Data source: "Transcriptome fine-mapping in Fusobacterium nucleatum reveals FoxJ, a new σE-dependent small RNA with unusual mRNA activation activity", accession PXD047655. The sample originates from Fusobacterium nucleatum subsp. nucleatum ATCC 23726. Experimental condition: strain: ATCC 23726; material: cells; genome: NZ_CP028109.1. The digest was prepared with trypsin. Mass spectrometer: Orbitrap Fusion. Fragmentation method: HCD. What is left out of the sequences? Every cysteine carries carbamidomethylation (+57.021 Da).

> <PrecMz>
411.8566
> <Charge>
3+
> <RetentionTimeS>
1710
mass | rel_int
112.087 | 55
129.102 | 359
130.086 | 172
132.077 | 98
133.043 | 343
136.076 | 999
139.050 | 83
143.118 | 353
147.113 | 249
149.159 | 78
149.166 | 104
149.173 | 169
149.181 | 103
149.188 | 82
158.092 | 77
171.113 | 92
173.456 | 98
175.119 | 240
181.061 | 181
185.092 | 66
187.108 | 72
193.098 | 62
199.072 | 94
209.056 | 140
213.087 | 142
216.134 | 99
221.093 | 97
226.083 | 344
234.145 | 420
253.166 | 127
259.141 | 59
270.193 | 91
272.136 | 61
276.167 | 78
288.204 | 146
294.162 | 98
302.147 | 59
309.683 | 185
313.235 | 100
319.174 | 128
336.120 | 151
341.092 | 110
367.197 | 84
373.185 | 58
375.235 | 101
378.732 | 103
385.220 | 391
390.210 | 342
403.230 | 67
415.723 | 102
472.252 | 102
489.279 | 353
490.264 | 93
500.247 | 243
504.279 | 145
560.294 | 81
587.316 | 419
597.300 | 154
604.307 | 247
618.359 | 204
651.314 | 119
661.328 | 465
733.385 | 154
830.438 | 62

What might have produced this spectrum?
ENCPDLRN[Deamidated]SK
Conf.: 99%

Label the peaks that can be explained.
Imm-R-NH3 = 112.087 | y1-H2O = 129.102 | y1-NH3 = 130.086 | Imm-C(cam) = 133.043 | y1 = 147.113 | y2-H2O = 216.134 | b2-H2O = 226.083 | y2 = 234.145 | y5(2+) = 309.683 | y6(2+) = 367.197 | y7(2+) = 415.723 | y5 = 618.359 | y6 = 733.385 | y7 = 830.438

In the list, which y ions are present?
y1, y2, y5, y6 and y7.

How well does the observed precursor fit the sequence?
The m/z calculates to 411.8558, so the error is +2.0 ppm.

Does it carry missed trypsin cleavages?
The count is 1, after R7.